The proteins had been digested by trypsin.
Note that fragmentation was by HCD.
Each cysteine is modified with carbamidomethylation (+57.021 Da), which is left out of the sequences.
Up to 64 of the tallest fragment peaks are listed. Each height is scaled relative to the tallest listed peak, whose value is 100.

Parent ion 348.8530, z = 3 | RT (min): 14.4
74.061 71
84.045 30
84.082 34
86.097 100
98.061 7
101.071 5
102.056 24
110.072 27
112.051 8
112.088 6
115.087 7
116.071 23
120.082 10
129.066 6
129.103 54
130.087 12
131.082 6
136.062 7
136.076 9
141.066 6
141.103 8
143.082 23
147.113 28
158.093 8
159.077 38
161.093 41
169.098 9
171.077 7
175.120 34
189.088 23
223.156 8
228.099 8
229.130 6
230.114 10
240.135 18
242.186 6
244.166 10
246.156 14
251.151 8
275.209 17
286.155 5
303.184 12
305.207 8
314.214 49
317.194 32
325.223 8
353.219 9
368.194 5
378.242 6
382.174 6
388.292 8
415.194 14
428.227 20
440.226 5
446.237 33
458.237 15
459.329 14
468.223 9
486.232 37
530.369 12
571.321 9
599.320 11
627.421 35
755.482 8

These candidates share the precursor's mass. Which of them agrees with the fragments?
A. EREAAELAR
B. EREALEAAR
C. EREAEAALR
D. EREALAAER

B: EREALEAAR. Series b and y, matched ions: 5 for A, 8 for B, 4 for C and 6 for D.

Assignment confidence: very strong
Fragment matches:
- 84.045: imm(E-H2O)
- 86.097: imm(L/I)
- 102.056: a1+
- 112.088: imm(R-NH3)
- 158.093: y1-NH3+
- 175.120: y1+
- 229.130: y2-NH3+
- 246.156: y2+
- 286.155: b2+
- 317.194: y3+
- 415.194: b3+
- 428.227: y4-H2O+
- 446.237: y4+
- 458.237: a4+
- 468.223: b4-H2O+
- 486.232: b4+
- 571.321: a5+
- 599.320: b5+
Further peaks fit a co-eluting peptide: TSTGAPAAIKK, charge 3, m/z 348.87; its peaks: y1+ 147.113, b2+ 189.088, y2+ 275.209, y3+ 388.292, y4+ 459.329, y5+ 530.369, y6+ 627.421, y8+ 755.482